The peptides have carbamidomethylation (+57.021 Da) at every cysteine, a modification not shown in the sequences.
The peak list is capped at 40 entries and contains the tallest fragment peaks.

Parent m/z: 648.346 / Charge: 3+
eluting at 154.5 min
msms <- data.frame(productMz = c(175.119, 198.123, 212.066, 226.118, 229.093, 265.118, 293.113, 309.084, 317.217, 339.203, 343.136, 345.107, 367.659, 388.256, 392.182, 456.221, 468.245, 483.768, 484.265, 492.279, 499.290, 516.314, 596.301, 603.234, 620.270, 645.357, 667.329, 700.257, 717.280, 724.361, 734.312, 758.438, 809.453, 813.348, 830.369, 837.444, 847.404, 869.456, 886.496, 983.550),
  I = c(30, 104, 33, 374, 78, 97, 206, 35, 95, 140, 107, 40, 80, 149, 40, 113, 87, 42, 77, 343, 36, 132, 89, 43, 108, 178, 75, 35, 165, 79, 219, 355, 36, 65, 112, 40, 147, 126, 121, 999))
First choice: YEVNNNLLPQLEQAGLK, almost certain, 99%
Modified residues: none
Theoretical neutral mass: 1942.0160 Da
Neutral mass: 1942.016 Da
Fragment annotation:
198.123,internal PQ-CO
226.118,internal PQ
229.093,internal NN
265.118,a2
293.113,b2
317.217,y3
339.203,internal LPQ
343.136,internal NNN
388.256,y4
392.182,b3
456.221,internal NNNL
468.245,internal PQLE
483.768,y9-NH3^2
492.279,y9^2
499.290,y5-NH3
516.314,y5
596.301,internal PQLEQ
603.234,b5-NH3
620.270,b5
645.357,y6
717.280,b6-NH3
734.312,b6
758.438,y7
830.369,b7-NH3
847.404,b7
886.496,y8
983.550,y9

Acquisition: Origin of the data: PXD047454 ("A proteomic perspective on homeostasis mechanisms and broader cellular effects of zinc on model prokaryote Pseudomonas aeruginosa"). The sample was sourced from Pseudomonas aeruginosa PAO1. Recorded for this sample: material: cells; medium: M9 minimal medium; time: 16 h (mid-log phase). Peptides were generated by digestion with trypsin. The experiment used Q Exactive as its mass spectrometer.